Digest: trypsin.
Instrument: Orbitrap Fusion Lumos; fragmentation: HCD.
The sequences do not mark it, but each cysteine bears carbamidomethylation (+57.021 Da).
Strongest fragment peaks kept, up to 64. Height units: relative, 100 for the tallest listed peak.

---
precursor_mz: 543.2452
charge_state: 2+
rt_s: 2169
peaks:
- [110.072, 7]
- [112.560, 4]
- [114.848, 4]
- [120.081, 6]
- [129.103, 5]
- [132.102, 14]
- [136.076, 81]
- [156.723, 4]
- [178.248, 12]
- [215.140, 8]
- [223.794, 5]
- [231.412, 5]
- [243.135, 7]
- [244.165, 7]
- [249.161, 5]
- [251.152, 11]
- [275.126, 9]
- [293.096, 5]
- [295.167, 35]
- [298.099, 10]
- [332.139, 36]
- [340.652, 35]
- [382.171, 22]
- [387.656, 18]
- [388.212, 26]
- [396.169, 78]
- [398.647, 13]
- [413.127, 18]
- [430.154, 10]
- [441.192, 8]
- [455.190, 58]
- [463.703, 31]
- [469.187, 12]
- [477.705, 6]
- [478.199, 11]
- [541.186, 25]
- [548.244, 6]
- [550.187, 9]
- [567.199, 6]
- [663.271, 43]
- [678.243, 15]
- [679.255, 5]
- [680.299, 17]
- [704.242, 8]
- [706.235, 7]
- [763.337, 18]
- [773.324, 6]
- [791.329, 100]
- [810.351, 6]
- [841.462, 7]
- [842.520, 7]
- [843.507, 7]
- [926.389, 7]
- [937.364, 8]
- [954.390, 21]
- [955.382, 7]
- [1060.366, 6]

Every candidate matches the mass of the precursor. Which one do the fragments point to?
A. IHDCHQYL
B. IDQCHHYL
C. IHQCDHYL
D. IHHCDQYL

Answer: D
Matches among the b and y ions: 9 for A, 6 for B, 7 for C and 11 for D.

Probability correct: 99%
Fragment assignments:
m/z 110.072: immonium H
m/z 132.102: y1
m/z 136.076: immonium Y
m/z 251.152: b2
m/z 275.126: internal HH
m/z 295.167: y2
m/z 298.099: internal HC
m/z 332.139: b5 2+
m/z 387.656: b6-NH3 2+
m/z 388.212: b3
m/z 396.169: b6 2+
m/z 413.127: internal HCD
m/z 469.187: b7-NH3 2+
m/z 477.705: b7 2+
m/z 541.186: internal HCDQ
m/z 548.244: b4
m/z 550.187: internal HHCD
m/z 663.271: b5
m/z 763.337: a6
m/z 773.324: b6-H2O
m/z 791.329: b6
m/z 937.364: b7-NH3
m/z 954.390: b7
m/z 955.382: y7-NH3